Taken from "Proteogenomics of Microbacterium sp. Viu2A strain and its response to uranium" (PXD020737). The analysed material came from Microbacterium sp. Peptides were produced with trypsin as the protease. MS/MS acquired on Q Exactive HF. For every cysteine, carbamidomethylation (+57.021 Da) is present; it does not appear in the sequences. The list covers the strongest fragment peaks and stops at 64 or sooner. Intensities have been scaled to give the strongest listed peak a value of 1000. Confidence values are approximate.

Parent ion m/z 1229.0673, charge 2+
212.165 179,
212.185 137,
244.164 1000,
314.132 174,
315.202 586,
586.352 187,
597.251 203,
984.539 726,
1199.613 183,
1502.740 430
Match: PESPADETESNTGGTPATEGTIAPK
ID confidence: 0.90
Modifications: none
Formula: C101H161N27O44
Theoretical neutral mass: 2456.1191 Da
Precursor mass error: +0.4 ppm
Explained intensity: 80%
Backbone bonds with an ion: 7 of 24
Specificity: one end was not made by the enzyme
Peak identities: 244.16 (y2+), 315.20 (y3+), 586.35 (y6+), 984.54 (y10+), 1199.61 (y13+), 314.13 (b3+), 597.25 (b6+)